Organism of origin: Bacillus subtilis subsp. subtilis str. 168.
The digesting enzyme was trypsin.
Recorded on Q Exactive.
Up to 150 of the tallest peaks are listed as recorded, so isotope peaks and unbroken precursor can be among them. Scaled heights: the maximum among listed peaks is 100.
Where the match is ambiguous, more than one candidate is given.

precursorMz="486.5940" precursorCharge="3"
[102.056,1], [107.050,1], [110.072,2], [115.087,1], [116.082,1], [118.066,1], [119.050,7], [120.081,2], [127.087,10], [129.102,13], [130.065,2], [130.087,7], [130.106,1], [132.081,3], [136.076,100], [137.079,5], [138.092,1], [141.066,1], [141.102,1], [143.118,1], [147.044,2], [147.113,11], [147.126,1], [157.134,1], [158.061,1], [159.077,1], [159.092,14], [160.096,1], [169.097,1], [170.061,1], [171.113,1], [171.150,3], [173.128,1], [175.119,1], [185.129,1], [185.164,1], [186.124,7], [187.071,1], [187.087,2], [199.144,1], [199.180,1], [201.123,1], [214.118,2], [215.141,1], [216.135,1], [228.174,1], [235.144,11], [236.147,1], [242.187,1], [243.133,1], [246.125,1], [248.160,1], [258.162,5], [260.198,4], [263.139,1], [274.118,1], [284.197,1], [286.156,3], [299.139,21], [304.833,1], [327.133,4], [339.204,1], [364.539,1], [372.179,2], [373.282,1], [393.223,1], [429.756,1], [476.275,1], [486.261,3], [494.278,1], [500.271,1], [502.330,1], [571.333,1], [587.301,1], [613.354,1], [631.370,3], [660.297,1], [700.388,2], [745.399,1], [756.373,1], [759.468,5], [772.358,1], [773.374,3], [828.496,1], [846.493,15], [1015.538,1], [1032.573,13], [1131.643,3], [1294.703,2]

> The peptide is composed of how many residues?
The peptide is 11 residues long.

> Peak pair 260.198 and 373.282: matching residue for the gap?
Observed 113.084, residue mass 113.084, matched to leucine or isoleucine (L/I).

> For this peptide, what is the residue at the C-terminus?
K, that is, lysine.

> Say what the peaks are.
* 147.113 = y1 +K
* 260.198 = y2 +L
* 373.282 = y3 +I
* 502.330 = y4 +E
* 631.370 = y5 +E
* 759.468 = y6 +K
* 846.493 = y7 +S
* 1032.573 = y8 +W
* 1131.643 = y9 +V
* 1294.703 = y10 +Y
* 327.133 = b2 +YY
* 129.102 = y1-H2O
* 130.087 = y1-NH3
* 242.187 = y2-H2O
* 613.354 = y5-H2O
* 1015.538 = y8-NH3
* 299.139 = a2
* 215.141 = int. EI-CO
* 216.135 = int. SK
* 235.144 = int. YV-CO
* 243.133 = int. EI
* 246.125 = int. WS-CO
* 258.162 = int. VW-CO
* 263.139 = int. YV
* 274.118 = int. WS
* 286.156 = int. VW
* 372.179 = int. EEI
* 500.271 = int. KEEI
* 102.056 = Imm-E
* 136.076 = Imm-Y
* 159.092 = Imm-W
* 130.106 = y1-H2O iso1
* 137.079 = Imm-Y iso1
* 160.096 = Imm-W iso1
* 236.147 = int. YV-CO iso1

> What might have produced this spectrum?
* YYVWSKEEILK - near certain

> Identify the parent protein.
Uncharacterized protein YyaL (yyaL, P37512), residues 331 to 341.

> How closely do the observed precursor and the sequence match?
theoretical_mz=486.5940; error=0.0 ppm.

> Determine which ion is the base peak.
At m/z 136.076: Imm-Y, corresponding to the immonium ion of tyrosine.

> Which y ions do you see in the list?
y1, y2, y3, y4, y5, y6, y7, y8, y9 and y10.